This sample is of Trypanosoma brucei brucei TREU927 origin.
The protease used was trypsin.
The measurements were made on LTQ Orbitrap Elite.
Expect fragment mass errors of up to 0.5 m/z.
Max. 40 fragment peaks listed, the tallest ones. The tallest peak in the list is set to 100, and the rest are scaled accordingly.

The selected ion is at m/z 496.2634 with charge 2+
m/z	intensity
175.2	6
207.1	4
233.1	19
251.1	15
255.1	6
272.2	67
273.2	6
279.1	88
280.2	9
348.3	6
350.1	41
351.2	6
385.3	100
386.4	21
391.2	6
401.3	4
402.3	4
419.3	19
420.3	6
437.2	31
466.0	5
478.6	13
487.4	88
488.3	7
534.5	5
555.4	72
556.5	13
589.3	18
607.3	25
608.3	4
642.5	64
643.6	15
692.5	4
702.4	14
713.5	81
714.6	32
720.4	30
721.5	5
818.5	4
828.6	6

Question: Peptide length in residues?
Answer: 9 residues.

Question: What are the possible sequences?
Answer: YDASGLLPR (confident)

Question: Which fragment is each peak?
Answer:
y1 +R	175.2
y2 +P	272.2
y3 +L	385.3
y5 +GL	555.4
y6 +S	642.5
y7 +A	713.5
y8 +D	828.6
b2 +YD	279.1
b3 +A	350.1
b4 +S	437.2
b6 +GL	607.3
b7 +L	720.4
y2-NH3	255.1
y7-H2O++	348.3
b4-H2O	419.3
b6-H2O	589.3
b7-H2O	702.4
a2	251.1
a7	692.5
prec-H2O++	487.4
b3 13C	351.2
y3 13C	386.4
b4-H2O 13C	420.3
y5 13C	556.5
b6 13C	608.3
y6 13C	643.6
y7 13C	714.6
b7 13C	721.5

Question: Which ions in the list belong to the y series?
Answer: y1, y2, y3, y5, y6, y7 and y8.

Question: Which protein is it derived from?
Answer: Uncharacterized protein (Tb11.02.2250, Q385V2), residues 1387 to 1395.